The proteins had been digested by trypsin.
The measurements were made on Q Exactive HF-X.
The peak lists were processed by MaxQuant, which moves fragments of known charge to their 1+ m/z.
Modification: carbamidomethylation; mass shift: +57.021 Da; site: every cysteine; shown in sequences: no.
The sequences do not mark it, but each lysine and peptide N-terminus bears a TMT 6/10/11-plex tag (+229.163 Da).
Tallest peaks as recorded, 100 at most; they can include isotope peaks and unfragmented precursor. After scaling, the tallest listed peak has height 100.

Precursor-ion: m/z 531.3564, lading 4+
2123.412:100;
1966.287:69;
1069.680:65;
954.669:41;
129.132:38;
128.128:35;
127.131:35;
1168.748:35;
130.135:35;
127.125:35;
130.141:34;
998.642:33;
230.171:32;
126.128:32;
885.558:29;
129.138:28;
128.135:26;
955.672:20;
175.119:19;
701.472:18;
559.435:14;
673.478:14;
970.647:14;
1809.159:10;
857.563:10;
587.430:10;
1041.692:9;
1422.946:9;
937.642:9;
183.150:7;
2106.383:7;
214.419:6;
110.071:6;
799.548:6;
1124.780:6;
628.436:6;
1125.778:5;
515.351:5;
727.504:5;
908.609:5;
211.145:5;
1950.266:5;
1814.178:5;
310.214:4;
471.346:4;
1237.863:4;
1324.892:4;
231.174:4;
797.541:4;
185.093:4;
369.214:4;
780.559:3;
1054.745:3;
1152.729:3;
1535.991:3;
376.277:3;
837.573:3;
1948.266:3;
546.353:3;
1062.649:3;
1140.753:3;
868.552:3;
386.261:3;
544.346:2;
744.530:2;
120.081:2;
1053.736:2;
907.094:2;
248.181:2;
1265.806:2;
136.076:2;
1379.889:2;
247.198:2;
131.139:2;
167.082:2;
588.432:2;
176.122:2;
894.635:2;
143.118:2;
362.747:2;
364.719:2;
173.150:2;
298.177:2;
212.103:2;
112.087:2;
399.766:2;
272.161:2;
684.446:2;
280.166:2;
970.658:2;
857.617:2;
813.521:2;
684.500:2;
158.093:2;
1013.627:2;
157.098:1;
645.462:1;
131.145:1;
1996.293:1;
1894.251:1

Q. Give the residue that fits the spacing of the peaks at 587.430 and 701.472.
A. The difference is 114.042, which corresponds to asparagine (N), residue mass 114.043.

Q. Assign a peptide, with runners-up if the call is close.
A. KNPSIAVPIVLKR - 99%

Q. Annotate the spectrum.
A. 112.087 [imm(R-NH3)] | 126.128 [reporter] | 127.125 [reporter] | 127.131 [reporter] | 128.128 [reporter] | 128.135 [reporter] | 129.132 [reporter] | 129.138 [reporter] | 130.135 [reporter] | 130.141 [reporter] | 131.139 [reporter] | 131.145 [reporter] | 157.098 [internal PS-CO] | 158.093 [y1-NH3] | 167.082 [internal PS-H2O] | 175.119 [y1] | 176.122 [y1 iso1] | 183.150 [internal PI-CO] | 185.093 [internal PS] | 211.145 [internal PI] | 212.103 [internal NP] | 230.171 [whole tag] | 231.174 [whole tag iso1] | 272.161 [internal SIA] | 280.166 [internal PSI-H2O] | 298.177 [internal PSI] | 310.214 [internal VPI] | 369.214 [internal PSIA] | 399.766 [b3++] | 515.351 [y2-NH3] | 559.435 [a1] | 587.430 [b1] | 588.432 [b1 iso1] | 628.436 [y3-NH3] | 645.462 [y3] | 673.478 [a2] | 684.446 [b2-NH3] | 701.472 [b2] | 727.504 [y4-NH3] | 744.530 [y4] | 780.559 [internal PIVLK] | 857.563 [a4] | 857.617 [y5] | 885.558 [b4] | 937.642 [y6-NH3] | 954.669 [y6] | 955.672 [y6 iso1] | 970.647 [a5] | 998.642 [b5] | 1053.736 [y7] | 1069.680 [b6] | 1124.780 [y8] | 1125.778 [y8 iso1] | 1140.753 [a7] | 1168.748 [b7] | 1237.863 [y9] | 1265.806 [b8] | 1324.892 [y10] | 1535.991 [y12]